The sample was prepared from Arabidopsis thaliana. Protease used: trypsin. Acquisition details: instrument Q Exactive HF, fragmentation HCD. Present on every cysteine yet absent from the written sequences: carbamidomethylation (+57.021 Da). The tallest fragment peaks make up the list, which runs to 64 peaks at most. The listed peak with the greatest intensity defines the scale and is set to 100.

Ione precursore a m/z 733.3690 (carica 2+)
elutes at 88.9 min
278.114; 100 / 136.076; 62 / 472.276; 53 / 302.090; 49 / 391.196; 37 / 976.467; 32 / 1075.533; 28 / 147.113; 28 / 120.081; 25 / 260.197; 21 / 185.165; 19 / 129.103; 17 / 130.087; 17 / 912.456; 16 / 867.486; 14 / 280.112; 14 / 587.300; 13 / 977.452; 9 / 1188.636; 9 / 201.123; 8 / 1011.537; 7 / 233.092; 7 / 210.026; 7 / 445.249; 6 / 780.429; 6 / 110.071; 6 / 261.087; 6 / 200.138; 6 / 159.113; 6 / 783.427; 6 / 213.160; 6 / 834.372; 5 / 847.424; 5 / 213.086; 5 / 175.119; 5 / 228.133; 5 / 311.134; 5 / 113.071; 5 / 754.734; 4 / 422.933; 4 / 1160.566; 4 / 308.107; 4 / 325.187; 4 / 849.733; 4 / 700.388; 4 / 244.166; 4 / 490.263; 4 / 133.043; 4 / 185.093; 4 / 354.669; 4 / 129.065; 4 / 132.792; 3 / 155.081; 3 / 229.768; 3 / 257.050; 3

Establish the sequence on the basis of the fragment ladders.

Precursor m/z 733.3690, charge 2+, neutral mass 1464.723 Da.

The y ions, taken from the C-terminus, build up from water plus a proton (19.018):
y1 147.113: +128.095 = K
y2 260.197: +113.084 = L/I
y4 472.276: +212.079 = possibly D + P
y5 587.300: +115.024 = D
y6 700.388: +113.088 = L/I
y7 847.424: +147.036 = M(+15.99)
y8 976.467: +129.043 = E
y9 1075.533: +99.066 = V
From the last y ion up to MH+: 390.20 = an open gap

The b ladder begins at 1.007 (a proton) and is read from the N-terminus:
b2 278.114: +277.107 = possibly N + Y
b3 391.196: +113.082 = L/I
b4 490.263: +99.067 = V

Putting the steps together: [gap 277.107]LVEM(ox)LD[gap 212.079]LK. This is not a full sequence. Each L may be isoleucine.

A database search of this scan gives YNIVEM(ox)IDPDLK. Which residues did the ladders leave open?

The gap of 277.107 is YN, calculated 277.106.
The gap of 212.079 is PD, calculated 212.080.
Total: 1464.717 Da calculated, 1464.723 Da from the precursor.

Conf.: very strong
Marked peaks: [(278.11, "b2"), (136.08, "Imm-Y"), (472.28, "y4"), (391.20, "b3"), (976.47, "y8"), (1075.53, "y9"), (147.11, "y1"), (260.20, "y2"), (185.17, "int. IV-CO"), (129.10, "y1-H2O"), (130.09, "y1-NH3"), (587.30, "y5"), (1011.54, "y9-CH4SO"), (261.09, "b2-NH3"), (200.14, "int. NI-CO"), (783.43, "y7-CH4SO"), (213.16, "int. IV"), (847.42, "y7"), (213.09, "int. DP"), (228.13, "int. NI"), (700.39, "y6"), (490.26, "b4"), (185.09, "int. DP-CO")]